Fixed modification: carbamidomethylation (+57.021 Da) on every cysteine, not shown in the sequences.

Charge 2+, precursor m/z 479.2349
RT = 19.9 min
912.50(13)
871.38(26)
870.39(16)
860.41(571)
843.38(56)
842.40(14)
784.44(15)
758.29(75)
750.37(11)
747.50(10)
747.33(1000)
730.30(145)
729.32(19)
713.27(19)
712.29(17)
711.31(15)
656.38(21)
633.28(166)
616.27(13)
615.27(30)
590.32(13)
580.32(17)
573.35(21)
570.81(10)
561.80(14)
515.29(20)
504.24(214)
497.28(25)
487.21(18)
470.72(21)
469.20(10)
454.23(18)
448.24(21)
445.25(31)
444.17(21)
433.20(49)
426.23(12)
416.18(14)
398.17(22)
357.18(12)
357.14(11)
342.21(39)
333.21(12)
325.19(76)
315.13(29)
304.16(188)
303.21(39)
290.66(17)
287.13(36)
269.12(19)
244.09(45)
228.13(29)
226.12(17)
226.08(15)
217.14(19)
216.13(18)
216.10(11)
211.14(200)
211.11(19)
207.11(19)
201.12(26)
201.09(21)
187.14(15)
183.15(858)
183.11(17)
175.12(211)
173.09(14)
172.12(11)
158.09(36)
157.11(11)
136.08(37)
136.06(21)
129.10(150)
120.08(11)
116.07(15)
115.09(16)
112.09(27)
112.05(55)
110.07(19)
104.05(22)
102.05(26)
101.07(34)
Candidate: PLNEAEER
Confidence: 99%
Runners-up: none
PTMs: none
Molecular formula: C39H64N12O16
Monoisotopic mass: 956.4563 Da
Bond coverage: 7 of 7
Measured neutral mass: 956.455 Da
Order not shown by the fragments: none
Ions assigned:
imm. E	102.05
imm. R-NH3	112.09
y1-H2O	157.11
y1-NH3	158.09
int. EA-CO	173.09
y1	175.12
a2	183.15
int. EA	201.09
b2	211.14
int. NE-CO	216.10
int. NE-H2O	226.08
int. LN	228.13
int. NE	244.09
y2-NH3	287.13
y2	304.16
int. NEA	315.13
b3	325.19
int. LNE	357.18
y3-NH3	416.18
a4	426.23
y3	433.20
int. NEAE	444.17
b4	454.23
precursor-NH3^2+	470.72
y4-NH3	487.21
y4	504.24
y5-H2O	615.27
y5	633.28
y6-H2O	729.32
y6-NH3	730.30
y6	747.33
y7-H2O	842.40
y7-NH3	843.38
y7	860.41

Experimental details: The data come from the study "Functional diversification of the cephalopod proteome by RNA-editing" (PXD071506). Species in the dataset: Homo sapiens and Doryteuthis pealeii. The protease used was trypsin. Which instrument and fragmentation? Orbitrap Exploris 480 and HCD.